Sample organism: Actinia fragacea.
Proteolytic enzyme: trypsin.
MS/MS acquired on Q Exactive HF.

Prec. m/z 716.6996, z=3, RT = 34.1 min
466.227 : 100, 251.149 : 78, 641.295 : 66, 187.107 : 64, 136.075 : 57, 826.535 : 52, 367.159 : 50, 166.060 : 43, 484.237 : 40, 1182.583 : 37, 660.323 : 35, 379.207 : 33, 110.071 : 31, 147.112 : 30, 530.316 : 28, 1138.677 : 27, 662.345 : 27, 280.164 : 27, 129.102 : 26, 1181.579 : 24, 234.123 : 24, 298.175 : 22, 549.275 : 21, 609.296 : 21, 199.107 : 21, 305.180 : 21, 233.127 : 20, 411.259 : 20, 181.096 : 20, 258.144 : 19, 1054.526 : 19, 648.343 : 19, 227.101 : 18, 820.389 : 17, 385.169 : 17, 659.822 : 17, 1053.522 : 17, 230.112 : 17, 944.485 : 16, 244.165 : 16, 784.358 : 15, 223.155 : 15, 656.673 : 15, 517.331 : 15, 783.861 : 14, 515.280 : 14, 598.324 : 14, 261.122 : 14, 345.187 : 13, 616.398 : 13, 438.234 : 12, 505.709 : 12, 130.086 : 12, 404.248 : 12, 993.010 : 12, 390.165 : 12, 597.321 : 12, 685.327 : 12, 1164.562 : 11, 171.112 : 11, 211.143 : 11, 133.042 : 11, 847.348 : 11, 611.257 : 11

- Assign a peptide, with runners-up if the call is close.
    YPEVSHHC(+57.02)PNTPIVLVGTK, confident, 99%

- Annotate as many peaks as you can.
  136.075: imm Y, 826.535: y8, 110.071: imm H, 147.112: y1, 1138.677: y11, 662.345: y18^3+, 129.102: y1-18, 305.180: y3, 233.127: a2, 411.259: internal-TPIV, 258.144: internal-VGT, 944.485: y17^2+, 517.331: y5, 261.122: b2, 616.398: y6, 505.709: b8^2+, 130.086: y1-17, 404.248: y4, 993.010: y18^2+, 390.165: b3, 133.042: imm C(cam), 611.257: b10^2+